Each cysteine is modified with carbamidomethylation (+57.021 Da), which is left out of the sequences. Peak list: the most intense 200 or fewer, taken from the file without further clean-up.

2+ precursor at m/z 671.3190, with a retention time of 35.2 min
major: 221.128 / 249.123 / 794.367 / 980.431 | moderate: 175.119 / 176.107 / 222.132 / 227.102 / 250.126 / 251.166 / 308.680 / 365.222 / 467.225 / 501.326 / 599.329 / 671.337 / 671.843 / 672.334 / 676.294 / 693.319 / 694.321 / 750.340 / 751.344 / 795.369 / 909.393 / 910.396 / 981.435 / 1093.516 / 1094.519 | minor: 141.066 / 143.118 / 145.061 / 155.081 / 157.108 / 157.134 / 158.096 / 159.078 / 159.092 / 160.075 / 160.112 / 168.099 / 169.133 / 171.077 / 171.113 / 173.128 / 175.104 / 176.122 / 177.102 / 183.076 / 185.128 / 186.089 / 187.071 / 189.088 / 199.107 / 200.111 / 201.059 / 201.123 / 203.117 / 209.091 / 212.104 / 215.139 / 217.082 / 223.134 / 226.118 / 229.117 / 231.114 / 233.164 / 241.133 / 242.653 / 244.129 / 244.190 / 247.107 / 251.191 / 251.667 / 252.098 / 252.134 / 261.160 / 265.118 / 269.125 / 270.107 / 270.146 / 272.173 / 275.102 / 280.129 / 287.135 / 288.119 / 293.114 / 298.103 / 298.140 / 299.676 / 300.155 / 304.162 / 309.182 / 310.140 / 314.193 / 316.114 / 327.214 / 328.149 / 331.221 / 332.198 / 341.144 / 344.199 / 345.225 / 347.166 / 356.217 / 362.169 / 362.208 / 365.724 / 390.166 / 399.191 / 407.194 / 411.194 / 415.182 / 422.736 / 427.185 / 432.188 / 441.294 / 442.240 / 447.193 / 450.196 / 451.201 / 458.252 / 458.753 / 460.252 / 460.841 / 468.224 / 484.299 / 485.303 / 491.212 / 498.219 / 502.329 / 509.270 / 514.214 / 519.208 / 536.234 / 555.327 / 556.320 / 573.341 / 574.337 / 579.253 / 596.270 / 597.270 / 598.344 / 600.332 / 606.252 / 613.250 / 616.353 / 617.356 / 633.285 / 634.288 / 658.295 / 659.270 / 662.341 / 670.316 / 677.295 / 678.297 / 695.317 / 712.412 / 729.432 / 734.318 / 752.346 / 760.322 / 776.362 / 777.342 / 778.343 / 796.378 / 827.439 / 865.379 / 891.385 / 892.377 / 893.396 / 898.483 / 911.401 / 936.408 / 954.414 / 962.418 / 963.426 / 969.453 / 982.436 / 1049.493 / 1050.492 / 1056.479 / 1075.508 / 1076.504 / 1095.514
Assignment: TFIADTPEYER (99%)
Modifications: none
Formula: C60H88N14O21
Mass error: -1.0 ppm
Bonds covered: 9 of 10
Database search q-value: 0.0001
Protein match: 60S acidic ribosomal protein P0 (MMYC01_207371, A0A175VXJ7)
Location: 65-75
Protein's organism: Madurella mycetomatis
Neutral mass: 1340.623 Da
Stretches of unproven order: T1-F2
Annotated peaks:
157.108 y1-H2O
157.134 internal-IA-CO
159.078 internal-AD-CO
171.113 internal-TP-CO
175.119 y1
176.122 y1 13C
185.128 internal-IA
187.071 internal-AD
189.088 internal-DT-CO
199.107 internal-TP
200.111 internal-TP 13C
209.091 internal-PE-H2O
217.082 internal-DT
221.128 a2
222.132 a2 13C
223.134 a2 13C2
227.102 internal-PE
231.114 b2-H2O
233.164 internal-FI-CO
249.123 b2
250.126 b2 13C
261.160 internal-FI
265.118 internal-EY-CO
270.107 internal-ADT-H2O
275.102 internal-EY-H2O
287.135 y2-NH3
288.119 internal-ADT
293.114 internal-EY
300.155 internal-IAD
304.162 y2
310.140 internal-TPE-H2O
328.149 internal-TPE
332.198 internal-FIA
344.199 b3-H2O
347.166 y5^2
362.208 b3
390.166 internal-PEY
450.196 y3-NH3
451.201 y3-NH3 13C
467.225 y3
468.224 y3 13C
491.212 internal-TPEY
519.208 internal-PEYE
596.270 y4
597.270 y4 13C
676.294 y5-NH3
677.295 y5-NH3 13C
678.297 y5-NH3 13C2
693.319 y5
694.321 y5 13C
695.317 y5 13C2
776.362 y6-H2O
777.342 y6-NH3
778.343 y6-NH3 13C
794.367 y6
795.369 y6 13C
796.378 y6 13C2
891.385 y7-H2O
909.393 y7
910.396 y7 13C
911.401 y7 13C2
962.418 y8-H2O
963.426 y8-H2O 13C
980.431 y8
981.435 y8 13C
982.436 y8 13C2
1075.508 y9-H2O
1076.504 y9-H2O 13C
1093.516 y9
1094.519 y9 13C
1095.514 y9 13C2

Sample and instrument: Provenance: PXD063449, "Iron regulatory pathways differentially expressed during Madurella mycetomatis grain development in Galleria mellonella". Organism of origin: Madurella mycetomatis. The sample was digested using trypsin. Setup: Q Exactive, HCD.